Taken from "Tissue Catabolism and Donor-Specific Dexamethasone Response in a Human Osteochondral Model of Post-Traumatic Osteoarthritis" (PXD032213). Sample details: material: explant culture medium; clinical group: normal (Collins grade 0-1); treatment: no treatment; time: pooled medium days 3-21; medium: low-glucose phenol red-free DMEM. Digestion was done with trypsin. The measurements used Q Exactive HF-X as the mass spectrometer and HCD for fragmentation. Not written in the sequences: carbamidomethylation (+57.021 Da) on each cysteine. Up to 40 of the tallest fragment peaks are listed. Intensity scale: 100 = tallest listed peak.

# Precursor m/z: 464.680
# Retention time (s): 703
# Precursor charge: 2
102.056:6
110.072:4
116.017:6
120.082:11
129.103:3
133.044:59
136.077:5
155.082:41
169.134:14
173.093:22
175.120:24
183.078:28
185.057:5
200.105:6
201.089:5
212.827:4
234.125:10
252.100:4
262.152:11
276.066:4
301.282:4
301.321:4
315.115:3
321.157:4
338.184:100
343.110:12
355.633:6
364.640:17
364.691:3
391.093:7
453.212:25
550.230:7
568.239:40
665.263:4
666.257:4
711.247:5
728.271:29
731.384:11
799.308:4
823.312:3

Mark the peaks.
175.120 = y1+; 338.184 = y2+; 453.212 = y3+; 568.239 = y4+; 728.271 = y5+; 364.640 = y5++; 799.308 = y6+; 201.089 = b2+; 321.157 = y2-NH3+; 550.230 = y4-H2O+; 711.247 = y5-NH3+; 355.633 = y5-H2O++; 183.078 = b2-H2O+; 343.110 = b3-H2O+; 102.056 = a1+; 173.093 = a2+; 276.066 = internal CD; 391.093 = internal CDD; 133.044 = immonium C(cam); 136.077 = immonium Y

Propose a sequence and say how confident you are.
EACDDYR
Probability: 0.99

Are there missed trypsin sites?
Missed sites: 0.

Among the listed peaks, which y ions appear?
y1, y2, y3, y4, y5 and y6.

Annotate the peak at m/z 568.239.
The annotation at m/z 568.239 is y4+, which stands for the last 4 residues (DDYR), charge 1+.

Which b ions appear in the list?
b2.